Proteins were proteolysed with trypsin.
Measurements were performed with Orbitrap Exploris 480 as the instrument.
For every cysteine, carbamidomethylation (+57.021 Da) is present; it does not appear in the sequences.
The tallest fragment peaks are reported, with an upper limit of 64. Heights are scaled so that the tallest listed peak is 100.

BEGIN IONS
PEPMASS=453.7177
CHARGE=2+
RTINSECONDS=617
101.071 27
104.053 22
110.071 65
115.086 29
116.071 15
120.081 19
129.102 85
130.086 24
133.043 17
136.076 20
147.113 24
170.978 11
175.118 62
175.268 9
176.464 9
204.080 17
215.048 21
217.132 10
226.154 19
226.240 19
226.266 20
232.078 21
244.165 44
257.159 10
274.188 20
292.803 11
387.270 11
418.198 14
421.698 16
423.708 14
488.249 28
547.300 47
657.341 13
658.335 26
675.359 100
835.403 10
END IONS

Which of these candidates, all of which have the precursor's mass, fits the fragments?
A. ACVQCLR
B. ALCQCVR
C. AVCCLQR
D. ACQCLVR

The peptide is ACQCLVR (D).

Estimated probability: 0.99
Fragment assignments:
175.12: y1
274.19: y2
387.27: y3
547.30: y4
675.36: y5
418.20: y6^2
232.08: b2
257.16: y2-17
658.34: y5-17
204.08: a2
101.07: immonium Q
133.04: immonium C(cam)